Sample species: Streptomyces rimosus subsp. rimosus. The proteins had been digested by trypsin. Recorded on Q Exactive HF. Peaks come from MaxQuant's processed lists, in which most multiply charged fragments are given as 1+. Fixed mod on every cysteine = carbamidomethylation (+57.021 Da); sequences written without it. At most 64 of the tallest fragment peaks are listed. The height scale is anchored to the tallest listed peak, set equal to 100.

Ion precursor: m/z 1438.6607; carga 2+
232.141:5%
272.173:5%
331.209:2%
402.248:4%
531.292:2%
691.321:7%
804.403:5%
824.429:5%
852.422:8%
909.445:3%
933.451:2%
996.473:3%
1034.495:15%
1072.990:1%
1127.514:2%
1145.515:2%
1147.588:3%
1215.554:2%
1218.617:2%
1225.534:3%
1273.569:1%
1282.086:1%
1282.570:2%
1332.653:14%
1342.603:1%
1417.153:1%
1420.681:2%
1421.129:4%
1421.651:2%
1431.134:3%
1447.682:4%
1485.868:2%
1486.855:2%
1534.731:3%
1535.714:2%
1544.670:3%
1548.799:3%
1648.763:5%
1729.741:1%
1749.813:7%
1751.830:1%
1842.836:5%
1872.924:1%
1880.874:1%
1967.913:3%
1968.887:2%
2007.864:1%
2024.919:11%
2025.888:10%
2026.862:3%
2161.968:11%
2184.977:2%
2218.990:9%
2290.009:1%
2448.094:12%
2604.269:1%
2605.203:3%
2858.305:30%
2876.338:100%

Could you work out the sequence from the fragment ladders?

A precursor at m/z 1438.6607 with charge 2+ means a neutral mass of 2875.307 Da.

Stepping through the y ions from the C-terminus, beginning from water plus a proton (19.018):
y2 232.141: +213.123 = a gap that may be G + R, or N + V (this step gives no order)
y3 331.209: +99.068 = V
y4 402.248: +71.039 = A
y5 531.292: +129.044 = E
y6 691.321: +160.029 = C(+57.02)
y7 804.403: +113.082 = L/I
y8 933.451: +129.048 = E
y9 1034.495: +101.044 = T
y10 1147.588: +113.093 = L/I
y11 1218.617: +71.029 = A
y12 1332.653: +114.036 = N
y13 1447.682: +115.029 = D
y14 1534.731: +87.049 = S
y15 1648.763: +114.032 = N
y16 1749.813: +101.050 = T
y(n) 2024.919: +275.106 = a gap that may be M(+15.99) + Q (this step gives no order)
y(n) 2161.968: +137.049 = H
y(n) 2218.990: +57.022 = G
y(n) 2290.009: +71.019 = A
y(n) 2448.094: +158.085 = a gap that may be A + S, or G + T (this step gives no order)
MH+ exceeds the last y ion by 428.22, corresponding to a stretch of undetermined residues

b series from the N-terminal end, starting value H+ (1.007):
b(n) 852.422: +851.415 = a stretch of undetermined residues
b(n) 909.445: +57.023 = G
b(n) 996.473: +87.028 = S
b(n) 1127.514: +131.041 = M
b(n) 1342.603: +215.089 = a gap that may be N + T, or Q + S (this step gives no order)
b(n) 1544.670: +202.067 = a gap that may be A + M, or D + S (this step gives no order)
b(n) 1729.741: +185.071 = a gap that may be A + N, or G + Q (this step gives no order)
b(n) 1842.836: +113.095 = L/I

That gives [428.22 Da][158.085 Da]AGHGSMTNSDNALTELCEAV[213.123 Da]; these steps do not settle the rest. Leu and Ile weigh the same, so both are written L.

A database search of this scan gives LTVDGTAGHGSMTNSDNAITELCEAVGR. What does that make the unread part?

LTVD weighs 428.227, for the gap of 428.22.
GT weighs 158.069, for the gap of 158.085.
GR weighs 213.123, for the gap of 213.123.
Total: 2875.308 Da calculated, 2875.307 Da from the precursor.

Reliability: high, 99%
Fragment matches:
- precursor, 2876.338
- y(9), 1034.495
- y(12), 1332.653
- y(24), 2448.094
- y(19), 2024.919
- y(20), 2161.968
- y(21), 2218.990
- b(9), 852.422
- y(16), 1749.813
- y(6), 691.321
- a(9), 824.429
- b(19), 1842.836
- y(7), 804.403
- y(15), 1648.763
- y(2), 232.141
- y(4), 402.248
- y(13), 1447.682
- y(18), 1967.913
- y(10), 1147.588
- b(16), 1544.670
- b(10), 909.445
- y(14), 1534.731
- b(11), 996.473
- y(8), 933.451
- y(3), 331.209
- y(22)++, 1145.515
- y(5), 531.292
- y(11), 1218.617
- y(24)-H2O++, 1215.554
- b(12), 1127.514
- y(20)-NH3++, 1072.990
- b(14), 1342.603
- y(25)++, 1282.086
- y(17), 1880.874
- y(22), 2290.009
- y(19)-NH3, 2007.864
- b(25)++, 1273.569
- b(18), 1729.741